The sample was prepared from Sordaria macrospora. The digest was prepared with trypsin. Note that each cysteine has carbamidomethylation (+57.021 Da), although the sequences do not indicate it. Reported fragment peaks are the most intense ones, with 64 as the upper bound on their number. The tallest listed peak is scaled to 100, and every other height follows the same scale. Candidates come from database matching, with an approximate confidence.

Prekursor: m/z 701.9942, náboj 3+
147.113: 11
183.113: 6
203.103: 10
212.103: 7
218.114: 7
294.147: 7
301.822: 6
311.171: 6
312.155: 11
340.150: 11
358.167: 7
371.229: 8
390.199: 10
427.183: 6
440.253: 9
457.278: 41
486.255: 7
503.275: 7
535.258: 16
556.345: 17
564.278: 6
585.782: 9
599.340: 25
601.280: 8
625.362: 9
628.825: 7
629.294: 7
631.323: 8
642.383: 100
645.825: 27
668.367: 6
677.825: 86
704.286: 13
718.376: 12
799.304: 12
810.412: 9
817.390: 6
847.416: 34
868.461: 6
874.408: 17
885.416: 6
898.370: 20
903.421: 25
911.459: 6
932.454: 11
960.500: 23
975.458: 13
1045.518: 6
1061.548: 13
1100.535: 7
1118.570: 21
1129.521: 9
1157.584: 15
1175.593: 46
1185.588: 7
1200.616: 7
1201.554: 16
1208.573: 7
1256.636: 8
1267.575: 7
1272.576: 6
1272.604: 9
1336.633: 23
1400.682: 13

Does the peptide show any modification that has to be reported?
Yes. On the peptide: cyclisation to pyroglutamate on the N-terminus and oxidation on M18.

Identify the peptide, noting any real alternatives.
[-17.0265]-QDISNYKAPETGDASHLM[+15.9949]K
Confidence: 99%
Close rivals: none found

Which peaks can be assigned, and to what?
y1 147.113; y2 294.147; y5 631.323; y7 817.390; y8 874.408; y9 975.458; y11 1201.554; y11²⁺ 601.280; y13 1400.682; b3 340.150; b4 427.183; b6 704.286; b8 903.421; b10 1129.521; y8-CH4SO 810.412; y9-CH4SO 911.459; b8-H2O 885.416; a3 312.155